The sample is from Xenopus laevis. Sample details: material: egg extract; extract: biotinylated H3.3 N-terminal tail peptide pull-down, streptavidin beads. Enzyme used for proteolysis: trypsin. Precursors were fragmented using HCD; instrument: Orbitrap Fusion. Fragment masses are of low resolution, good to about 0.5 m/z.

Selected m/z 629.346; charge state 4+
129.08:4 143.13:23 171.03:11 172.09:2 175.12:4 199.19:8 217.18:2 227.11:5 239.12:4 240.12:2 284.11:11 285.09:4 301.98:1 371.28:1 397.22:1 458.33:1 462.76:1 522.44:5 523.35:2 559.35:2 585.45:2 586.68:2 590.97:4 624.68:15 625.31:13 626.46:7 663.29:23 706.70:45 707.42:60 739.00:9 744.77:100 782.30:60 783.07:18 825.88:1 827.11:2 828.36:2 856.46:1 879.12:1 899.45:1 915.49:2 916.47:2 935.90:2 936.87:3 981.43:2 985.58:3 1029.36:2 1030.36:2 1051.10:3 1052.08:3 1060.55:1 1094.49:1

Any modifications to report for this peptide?
No.

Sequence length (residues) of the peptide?
It has 22 residues.

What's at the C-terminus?
Arginine, written R.

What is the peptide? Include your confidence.
GLLLMDTTFRDAHQSLLATRVR
Probability: 0.99

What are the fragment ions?
143.13 a2 | 171.03 b2 | 175.12 y1 | 199.19 b4^2+ | 284.11 b3 | 522.44 y9^2+ | 663.29 y17^3+ | 706.70 y18^3+ | 744.77 y19^3+ | 782.30 y20^3+ | 915.49 y8 | 936.87 y16^2+

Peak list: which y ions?
y1, y8, y9, y16, y17, y18, y19 and y20.

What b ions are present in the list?
b2, b3 and b4.

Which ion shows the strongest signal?
The annotation at m/z 744.77 is y19^3+, which stands for the last 19 residues (LMDTTFRDAHQSLLATRVR), charge 3+.

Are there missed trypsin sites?
Missed cleavages: 2; C-terminal to R10 and R20.